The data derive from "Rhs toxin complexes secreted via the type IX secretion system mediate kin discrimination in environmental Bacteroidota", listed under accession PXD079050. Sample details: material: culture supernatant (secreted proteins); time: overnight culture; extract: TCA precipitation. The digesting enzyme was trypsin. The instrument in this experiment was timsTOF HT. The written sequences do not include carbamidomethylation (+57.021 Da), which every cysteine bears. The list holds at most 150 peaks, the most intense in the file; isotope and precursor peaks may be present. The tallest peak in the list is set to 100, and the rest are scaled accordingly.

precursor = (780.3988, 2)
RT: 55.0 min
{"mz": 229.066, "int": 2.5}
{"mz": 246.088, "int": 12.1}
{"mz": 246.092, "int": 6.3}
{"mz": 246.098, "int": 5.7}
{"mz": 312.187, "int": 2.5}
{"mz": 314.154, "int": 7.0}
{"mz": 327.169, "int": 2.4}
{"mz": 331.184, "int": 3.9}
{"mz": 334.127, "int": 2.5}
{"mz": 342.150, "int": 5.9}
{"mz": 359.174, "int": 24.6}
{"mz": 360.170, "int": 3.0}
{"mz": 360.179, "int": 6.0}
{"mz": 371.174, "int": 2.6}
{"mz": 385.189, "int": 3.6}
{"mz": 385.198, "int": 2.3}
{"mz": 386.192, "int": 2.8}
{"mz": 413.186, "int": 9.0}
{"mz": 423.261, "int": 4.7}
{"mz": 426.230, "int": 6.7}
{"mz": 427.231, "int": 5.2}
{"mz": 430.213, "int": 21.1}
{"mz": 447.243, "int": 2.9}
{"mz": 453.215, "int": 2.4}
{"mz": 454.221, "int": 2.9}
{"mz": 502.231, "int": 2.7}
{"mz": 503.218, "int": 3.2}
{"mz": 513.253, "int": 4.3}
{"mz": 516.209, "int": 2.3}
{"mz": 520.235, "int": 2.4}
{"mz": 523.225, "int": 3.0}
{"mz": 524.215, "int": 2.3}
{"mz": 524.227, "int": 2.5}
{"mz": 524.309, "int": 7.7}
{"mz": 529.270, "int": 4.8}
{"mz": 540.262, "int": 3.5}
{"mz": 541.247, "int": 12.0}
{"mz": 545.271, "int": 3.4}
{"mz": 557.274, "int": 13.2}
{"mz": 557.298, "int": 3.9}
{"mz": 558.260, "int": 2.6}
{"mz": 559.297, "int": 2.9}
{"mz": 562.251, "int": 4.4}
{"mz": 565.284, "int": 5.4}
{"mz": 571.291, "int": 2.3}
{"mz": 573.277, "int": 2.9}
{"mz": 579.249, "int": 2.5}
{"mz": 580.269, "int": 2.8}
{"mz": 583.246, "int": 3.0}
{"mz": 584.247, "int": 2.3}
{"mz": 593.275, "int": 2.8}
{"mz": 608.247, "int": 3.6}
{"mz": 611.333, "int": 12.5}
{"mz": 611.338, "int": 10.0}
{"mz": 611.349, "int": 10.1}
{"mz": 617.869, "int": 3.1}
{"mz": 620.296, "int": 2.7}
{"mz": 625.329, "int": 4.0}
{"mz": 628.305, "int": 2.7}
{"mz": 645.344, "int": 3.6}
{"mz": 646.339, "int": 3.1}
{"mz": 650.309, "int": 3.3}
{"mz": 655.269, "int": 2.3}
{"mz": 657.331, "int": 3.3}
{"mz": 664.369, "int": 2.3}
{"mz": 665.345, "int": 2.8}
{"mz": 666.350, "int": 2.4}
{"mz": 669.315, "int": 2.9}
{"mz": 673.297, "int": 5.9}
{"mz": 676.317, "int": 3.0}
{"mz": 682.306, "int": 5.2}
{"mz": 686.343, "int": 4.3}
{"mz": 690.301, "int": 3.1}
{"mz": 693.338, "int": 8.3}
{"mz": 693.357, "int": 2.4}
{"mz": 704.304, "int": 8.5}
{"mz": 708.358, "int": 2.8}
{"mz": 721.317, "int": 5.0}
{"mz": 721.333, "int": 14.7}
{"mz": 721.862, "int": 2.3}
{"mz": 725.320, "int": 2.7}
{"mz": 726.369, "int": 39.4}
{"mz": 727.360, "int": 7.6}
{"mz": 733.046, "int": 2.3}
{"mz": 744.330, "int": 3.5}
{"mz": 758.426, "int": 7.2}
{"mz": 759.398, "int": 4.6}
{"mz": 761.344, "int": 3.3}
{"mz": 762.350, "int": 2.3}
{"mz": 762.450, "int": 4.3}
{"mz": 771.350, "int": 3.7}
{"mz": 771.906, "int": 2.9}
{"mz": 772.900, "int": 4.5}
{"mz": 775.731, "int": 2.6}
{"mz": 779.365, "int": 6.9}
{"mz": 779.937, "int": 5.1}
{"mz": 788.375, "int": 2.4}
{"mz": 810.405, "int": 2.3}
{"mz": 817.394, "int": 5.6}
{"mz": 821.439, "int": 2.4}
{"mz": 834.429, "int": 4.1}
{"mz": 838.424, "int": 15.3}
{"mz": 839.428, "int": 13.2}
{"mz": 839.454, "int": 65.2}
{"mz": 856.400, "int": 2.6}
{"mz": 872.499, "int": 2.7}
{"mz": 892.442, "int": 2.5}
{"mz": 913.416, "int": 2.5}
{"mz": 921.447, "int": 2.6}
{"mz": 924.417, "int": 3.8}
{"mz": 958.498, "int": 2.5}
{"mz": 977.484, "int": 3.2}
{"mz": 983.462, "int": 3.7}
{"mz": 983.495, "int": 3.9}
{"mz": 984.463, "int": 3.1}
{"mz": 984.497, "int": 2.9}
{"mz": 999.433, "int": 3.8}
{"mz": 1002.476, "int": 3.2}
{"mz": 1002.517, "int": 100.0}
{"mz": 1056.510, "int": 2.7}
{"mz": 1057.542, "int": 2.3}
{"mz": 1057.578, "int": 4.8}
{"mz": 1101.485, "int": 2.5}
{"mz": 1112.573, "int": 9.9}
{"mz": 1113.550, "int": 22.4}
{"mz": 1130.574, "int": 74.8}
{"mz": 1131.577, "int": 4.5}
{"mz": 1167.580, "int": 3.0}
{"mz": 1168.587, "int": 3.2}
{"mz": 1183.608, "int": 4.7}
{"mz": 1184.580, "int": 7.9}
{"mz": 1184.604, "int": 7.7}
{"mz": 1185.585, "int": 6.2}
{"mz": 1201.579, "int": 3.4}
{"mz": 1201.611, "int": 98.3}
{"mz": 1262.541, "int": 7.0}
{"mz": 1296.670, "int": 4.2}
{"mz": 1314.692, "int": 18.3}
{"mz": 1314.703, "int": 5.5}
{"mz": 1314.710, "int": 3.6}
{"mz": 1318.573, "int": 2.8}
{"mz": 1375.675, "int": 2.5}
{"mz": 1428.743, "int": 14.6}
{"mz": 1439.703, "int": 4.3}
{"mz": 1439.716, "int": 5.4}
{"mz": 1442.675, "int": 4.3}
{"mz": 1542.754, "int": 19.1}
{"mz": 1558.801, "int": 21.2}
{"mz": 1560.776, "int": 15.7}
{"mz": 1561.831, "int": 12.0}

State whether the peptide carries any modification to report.
No, there is none to report.

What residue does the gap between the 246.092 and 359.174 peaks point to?
A residue mass of 113.084, that of leucine or isoleucine (L/I), matches the observed gap of 113.082.

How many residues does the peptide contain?
Its length is 13 residues.

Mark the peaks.
1002.517 [y8], 1201.611 [y10], 1130.574 [y9], 839.454 [y7], 726.369 [y6], 359.174 [b3], 1113.550 [y9-17], 430.213 [b4], 1314.692 [y11], 721.333 [b6], 1428.743 [y12], 557.274 [y9-17^2], 541.247 [b5-17], 611.338 [y5], 1112.573 [y9-18], 413.186 [b4-17], 704.304 [b6-17], 693.338 [a6], 1184.580 [y10-17], 524.309 [y4], 246.092 [b2], 1185.585 [y10-17 M+1], 360.179 [b3 M+1], 342.150 [b3-17], 817.394 [b7-17], 427.231 [internal NIAQ], 423.261 [y3], 1183.608 [y10-18], 1131.577 [y9 M+1], 1296.670 [y11-18], 834.429 [b7], 331.184 [a3], 540.262 [b5-18], 708.358 [y6-18], 229.066 [b2-17], 821.439 [y7-18]

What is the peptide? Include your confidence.
MNIAQYLDSTYLK, confident, 99%

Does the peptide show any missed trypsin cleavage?
None present.

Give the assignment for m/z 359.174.
Peak at m/z 359.174, assigned b3: the first 3 residues (MNI), charge 1+.